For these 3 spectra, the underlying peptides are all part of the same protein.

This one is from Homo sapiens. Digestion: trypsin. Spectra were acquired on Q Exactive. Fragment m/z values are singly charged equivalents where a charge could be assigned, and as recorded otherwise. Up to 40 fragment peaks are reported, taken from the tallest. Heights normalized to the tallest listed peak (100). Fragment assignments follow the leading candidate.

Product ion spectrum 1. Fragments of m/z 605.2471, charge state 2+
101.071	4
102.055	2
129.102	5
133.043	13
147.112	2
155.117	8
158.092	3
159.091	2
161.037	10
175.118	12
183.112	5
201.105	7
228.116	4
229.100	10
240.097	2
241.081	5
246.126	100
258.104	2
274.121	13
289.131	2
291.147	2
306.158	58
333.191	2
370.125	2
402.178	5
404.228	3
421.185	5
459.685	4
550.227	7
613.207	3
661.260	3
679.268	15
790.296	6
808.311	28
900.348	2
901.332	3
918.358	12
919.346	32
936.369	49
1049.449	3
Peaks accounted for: 175.118: y1 | 306.158: y2 | 421.185: y3 | 550.227: y4 | 679.268: y5 | 808.311: y6 | 936.369: y7 | 1049.449: y8 | 274.121: b2 | 402.178: b3 | 158.092: y1-NH3 | 289.131: y2-NH3 | 661.260: y5-H2O | 790.296: y6-H2O | 918.358: y7-H2O | 919.346: y7-NH3 | 459.685: y7-H2O++ | 133.043: a1 | 246.126: a2 | 101.071: imm(Q) | 102.055: imm(E)
Best match: C[Carbamidomethyl]IQEEEDMR [0.99]

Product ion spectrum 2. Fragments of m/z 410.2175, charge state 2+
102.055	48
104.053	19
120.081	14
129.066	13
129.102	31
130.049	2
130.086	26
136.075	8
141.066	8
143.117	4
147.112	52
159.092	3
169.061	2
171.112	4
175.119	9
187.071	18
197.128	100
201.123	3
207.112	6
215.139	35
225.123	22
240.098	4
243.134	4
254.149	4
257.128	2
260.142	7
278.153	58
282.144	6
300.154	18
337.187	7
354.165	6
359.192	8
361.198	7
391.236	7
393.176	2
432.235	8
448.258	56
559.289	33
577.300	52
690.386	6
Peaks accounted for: 147.112: y1 | 278.153: y2 | 391.236: y3 | 448.258: y4 | 577.300: y5 | 690.386: y6 | 243.134: b2 | 129.102: y1-H2O | 130.086: y1-NH3 | 260.142: y2-H2O | 559.289: y5-H2O | 225.123: b2-H2O | 354.165: b3-H2O | 102.055: a1 | 215.139: a2 | 143.117: GL-CO internal | 169.061: EG-H2O internal | 171.112: GL internal | 187.071: EG internal | 282.144: LEG-H2O internal | 300.154: LEG internal | 104.053: imm(M)
Best match: ELEGLMK [0.99]

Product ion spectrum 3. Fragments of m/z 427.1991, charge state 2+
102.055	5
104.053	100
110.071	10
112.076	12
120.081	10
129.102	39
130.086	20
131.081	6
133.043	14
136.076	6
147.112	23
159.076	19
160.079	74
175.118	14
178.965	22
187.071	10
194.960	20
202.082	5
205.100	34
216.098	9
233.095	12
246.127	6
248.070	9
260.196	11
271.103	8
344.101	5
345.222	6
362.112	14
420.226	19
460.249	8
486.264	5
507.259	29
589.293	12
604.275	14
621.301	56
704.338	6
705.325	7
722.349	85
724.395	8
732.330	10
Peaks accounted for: 147.112: y1 | 260.196: y2 | 420.226: y3 | 507.259: y4 | 621.301: y5 | 722.349: y6 | 233.095: b2 | 129.102: y1-H2O | 130.086: y1-NH3 | 604.275: y5-NH3 | 704.338: y6-H2O | 705.325: y6-NH3 | 205.100: a2 | 202.082: NS internal | 216.098: TN internal | 248.070: SC[Carbamidomethyl] internal | 344.101: NSC[Carbamidomethyl]-H2O internal | 362.112: NSC[Carbamidomethyl] internal | 104.053: imm(M) | 133.043: imm(C(cam))
Best match: MTNSC[Carbamidomethyl]LK [0.99]

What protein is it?
Protein SLFN14 (SLFN14, P0C7P3).

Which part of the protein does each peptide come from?
MTNSCLK (32-38), CIQEEEDMR (176-184), ELEGLMK (419-425).

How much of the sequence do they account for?
Out of 912 residues, 23; that is 3%.